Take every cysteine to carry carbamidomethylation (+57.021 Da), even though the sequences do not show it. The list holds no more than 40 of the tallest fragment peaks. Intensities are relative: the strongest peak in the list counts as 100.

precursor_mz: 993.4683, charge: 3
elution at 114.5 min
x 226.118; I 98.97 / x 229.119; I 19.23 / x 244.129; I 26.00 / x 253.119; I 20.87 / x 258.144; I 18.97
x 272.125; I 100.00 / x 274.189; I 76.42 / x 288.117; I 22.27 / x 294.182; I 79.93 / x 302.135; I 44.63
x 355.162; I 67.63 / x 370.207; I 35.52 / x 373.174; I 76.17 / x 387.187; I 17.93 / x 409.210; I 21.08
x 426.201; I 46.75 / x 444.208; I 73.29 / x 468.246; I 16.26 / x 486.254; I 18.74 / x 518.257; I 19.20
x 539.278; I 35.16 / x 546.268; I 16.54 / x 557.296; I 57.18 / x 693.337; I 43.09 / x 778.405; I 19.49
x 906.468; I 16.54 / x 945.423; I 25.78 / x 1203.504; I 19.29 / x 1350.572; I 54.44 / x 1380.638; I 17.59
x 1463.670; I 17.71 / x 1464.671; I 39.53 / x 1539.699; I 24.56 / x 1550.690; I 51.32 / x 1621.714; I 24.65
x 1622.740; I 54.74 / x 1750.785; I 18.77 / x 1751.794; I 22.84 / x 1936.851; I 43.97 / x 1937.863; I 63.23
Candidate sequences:
  ATAEALVESAVWEASLFEEHDFHDFK - 99%
Modifications: none
Formula: C136H192N32O44
Theoretical neutral mass: 2977.3770 Da
Error: +2.0 ppm
Backbone bonds with an ion: 16 of 25
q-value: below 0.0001
From protein: Flavodoxin-dependent (E)-4-hydroxy-3-methylbut-2-enyl-diphosphate synthase (ispG, A0ACD4B218)
Order not shown by the fragments: A1-A3, V7-V11, H20-D21, F25-K26
Marked peaks: 294.182 = y2, 409.210 = y3, 546.268 = y4, 693.337 = y5, 945.423 = y7, 1203.504 = y9, 1350.572 = y10, 1463.670 = y11, 1550.690 = y12, 1621.714 = y13, 1750.785 = y14, 1936.851 = y15, 244.129 = b3, 373.174 = b4, 444.208 = b5, 557.296 = b6, 226.118 = b3-H2O, 355.162 = b4-H2O, 426.201 = b5-H2O, 539.278 = b6-H2O, 229.119 = int(VE), 258.144 = int(SAV), 272.125 = int(AEA), 288.117 = int(ESA), 302.135 = int(TAE), 387.187 = int(VESA), 1751.794 = y14 isotope, 1937.863 = y15 isotope

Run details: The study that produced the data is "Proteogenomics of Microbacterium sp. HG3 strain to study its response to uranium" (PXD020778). Sample origin: Microbacterium sp. Conditions of this sample: strain: HG3. Digestion was done with trypsin. These spectra were measured on Q Exactive HF.